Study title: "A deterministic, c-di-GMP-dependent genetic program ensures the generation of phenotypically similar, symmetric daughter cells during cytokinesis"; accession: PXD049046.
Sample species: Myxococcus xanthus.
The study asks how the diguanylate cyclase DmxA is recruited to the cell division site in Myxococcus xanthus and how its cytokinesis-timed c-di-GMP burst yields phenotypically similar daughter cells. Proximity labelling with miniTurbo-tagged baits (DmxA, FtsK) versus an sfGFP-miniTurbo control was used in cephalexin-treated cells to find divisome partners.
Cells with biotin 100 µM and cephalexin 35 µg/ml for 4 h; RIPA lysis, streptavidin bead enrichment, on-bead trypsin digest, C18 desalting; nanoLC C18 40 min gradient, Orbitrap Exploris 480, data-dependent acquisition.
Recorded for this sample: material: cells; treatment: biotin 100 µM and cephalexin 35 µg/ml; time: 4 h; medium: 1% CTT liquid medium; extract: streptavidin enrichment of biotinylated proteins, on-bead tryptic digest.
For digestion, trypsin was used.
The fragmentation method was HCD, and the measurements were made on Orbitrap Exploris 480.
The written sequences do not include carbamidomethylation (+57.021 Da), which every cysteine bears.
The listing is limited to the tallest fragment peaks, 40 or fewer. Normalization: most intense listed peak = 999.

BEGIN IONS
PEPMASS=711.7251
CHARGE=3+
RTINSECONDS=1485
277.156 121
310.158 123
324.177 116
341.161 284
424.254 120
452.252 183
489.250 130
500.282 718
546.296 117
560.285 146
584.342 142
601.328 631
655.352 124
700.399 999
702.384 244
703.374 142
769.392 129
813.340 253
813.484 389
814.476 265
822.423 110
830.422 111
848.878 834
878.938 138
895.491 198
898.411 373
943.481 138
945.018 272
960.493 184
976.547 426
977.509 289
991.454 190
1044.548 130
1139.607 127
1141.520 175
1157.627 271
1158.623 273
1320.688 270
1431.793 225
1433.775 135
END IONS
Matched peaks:
- 277.16: internal LY
- 500.28: y5
- 601.33: y6
- 700.40: y7
- 702.38: b6
- 813.48: y8
- 895.49: y17(2+)
- 945.02: y18(2+)
- 976.55: y9
- 1044.55: b10
- 1139.61: b11-H2O
- 1157.63: b11
- 1158.62: b11 13C
- 1320.69: b12
- 1431.79: y14
- 1433.78: b13
Putative peptide: MLVTEKPTGSLYIVTPQGAK, fairly confident
PTMs: none
Theoretical neutral mass: 2132.1551 Da
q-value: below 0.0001
Measured neutral mass: 2132.153 Da
Residues whose order the peaks leave open: M1-L2, T4-K6, P7-S10, P16-K20